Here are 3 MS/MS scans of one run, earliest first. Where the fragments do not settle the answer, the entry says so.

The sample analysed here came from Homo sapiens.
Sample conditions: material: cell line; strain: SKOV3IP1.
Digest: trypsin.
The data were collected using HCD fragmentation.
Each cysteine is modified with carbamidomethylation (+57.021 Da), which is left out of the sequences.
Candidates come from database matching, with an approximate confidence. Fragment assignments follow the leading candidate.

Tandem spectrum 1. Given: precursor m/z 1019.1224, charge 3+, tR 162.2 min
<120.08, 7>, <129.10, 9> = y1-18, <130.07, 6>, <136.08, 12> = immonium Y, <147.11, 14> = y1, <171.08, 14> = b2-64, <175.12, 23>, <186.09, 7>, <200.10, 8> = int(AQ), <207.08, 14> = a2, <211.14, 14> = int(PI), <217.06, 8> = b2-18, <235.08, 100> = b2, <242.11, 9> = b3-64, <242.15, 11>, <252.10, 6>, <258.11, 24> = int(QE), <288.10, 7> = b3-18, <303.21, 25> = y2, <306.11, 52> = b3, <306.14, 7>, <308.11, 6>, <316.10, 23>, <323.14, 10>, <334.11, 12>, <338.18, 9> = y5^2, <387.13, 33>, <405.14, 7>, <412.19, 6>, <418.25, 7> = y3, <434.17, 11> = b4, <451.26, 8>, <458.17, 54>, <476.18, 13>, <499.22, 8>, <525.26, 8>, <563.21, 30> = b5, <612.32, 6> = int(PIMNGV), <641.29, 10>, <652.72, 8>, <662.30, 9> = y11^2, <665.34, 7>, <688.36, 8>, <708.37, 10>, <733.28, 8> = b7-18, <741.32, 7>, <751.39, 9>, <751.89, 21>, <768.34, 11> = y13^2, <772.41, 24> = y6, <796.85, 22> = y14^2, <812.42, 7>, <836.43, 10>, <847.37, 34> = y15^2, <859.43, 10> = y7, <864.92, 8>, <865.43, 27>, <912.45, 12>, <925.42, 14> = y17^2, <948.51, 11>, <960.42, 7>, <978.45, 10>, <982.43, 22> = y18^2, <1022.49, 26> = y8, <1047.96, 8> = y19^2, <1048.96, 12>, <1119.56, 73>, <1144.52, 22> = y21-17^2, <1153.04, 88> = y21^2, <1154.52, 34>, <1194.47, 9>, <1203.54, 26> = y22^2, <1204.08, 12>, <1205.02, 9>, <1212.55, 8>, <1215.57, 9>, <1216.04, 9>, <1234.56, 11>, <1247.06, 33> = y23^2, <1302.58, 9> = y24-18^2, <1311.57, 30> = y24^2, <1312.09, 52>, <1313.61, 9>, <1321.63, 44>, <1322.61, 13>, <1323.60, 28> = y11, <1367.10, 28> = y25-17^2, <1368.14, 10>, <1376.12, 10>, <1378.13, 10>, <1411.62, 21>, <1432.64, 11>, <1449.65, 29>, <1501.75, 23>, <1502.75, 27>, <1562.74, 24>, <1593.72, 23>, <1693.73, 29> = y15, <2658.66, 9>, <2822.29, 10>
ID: M[Oxidation]SAQESTPIMNGVTGPDGEDYSPWADRK
ID confidence: 99%
Close rivals: none

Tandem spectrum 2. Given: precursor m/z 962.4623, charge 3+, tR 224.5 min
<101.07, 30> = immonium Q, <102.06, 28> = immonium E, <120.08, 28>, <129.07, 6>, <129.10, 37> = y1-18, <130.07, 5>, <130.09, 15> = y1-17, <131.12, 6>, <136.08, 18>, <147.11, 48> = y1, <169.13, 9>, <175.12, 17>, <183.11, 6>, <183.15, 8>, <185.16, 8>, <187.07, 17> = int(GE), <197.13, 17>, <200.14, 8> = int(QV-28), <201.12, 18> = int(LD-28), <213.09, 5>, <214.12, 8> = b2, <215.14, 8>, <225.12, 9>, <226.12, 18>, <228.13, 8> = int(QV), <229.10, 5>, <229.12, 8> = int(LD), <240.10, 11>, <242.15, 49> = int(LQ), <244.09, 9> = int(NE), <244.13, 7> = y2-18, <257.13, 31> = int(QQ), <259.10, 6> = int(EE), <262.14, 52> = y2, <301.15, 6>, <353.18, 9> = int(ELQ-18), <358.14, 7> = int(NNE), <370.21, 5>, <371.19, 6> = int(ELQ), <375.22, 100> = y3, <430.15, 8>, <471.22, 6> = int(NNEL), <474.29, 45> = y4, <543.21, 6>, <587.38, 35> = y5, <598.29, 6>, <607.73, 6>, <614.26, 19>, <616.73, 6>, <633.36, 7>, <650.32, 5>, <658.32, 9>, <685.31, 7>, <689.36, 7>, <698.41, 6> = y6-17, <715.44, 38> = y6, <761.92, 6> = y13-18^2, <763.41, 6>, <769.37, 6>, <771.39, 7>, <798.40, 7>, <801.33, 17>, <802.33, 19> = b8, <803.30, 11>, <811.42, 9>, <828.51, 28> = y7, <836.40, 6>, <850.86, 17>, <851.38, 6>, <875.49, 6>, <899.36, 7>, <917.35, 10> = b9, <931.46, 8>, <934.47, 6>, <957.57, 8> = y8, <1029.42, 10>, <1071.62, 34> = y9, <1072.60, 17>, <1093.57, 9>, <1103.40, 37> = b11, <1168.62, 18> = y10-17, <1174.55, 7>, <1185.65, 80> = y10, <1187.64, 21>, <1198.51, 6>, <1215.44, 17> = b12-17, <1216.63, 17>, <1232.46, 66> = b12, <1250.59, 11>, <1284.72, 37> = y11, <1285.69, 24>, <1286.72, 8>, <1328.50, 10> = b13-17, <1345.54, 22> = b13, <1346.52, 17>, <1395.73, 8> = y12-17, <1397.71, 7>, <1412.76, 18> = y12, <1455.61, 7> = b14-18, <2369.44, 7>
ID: VNGGTDEEN[Deamidated]GEELQQVNNELQLVLDK
ID confidence: 70%
Close rivals: VN[Deamidated]GGTDEENGEELQQVNNELQLVLDK - 30%

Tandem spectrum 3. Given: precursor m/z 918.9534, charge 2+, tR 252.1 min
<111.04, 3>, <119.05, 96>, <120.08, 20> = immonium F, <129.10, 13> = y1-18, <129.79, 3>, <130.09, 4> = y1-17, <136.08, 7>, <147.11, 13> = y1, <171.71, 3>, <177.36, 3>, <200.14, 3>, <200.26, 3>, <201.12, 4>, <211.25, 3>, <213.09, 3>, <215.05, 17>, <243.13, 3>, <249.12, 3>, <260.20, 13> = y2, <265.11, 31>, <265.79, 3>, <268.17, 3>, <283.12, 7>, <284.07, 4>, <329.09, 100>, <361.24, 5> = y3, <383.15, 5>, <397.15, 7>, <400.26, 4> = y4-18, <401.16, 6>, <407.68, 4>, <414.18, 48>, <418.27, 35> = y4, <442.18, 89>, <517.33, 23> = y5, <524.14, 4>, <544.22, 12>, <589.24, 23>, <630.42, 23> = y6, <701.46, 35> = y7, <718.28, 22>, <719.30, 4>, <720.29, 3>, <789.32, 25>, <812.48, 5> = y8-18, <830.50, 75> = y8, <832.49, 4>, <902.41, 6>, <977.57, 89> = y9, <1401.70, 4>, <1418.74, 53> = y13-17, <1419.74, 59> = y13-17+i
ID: [Carbamyl]-DDKCANLFEALVGTLK
ID confidence: 90%
Close rivals: none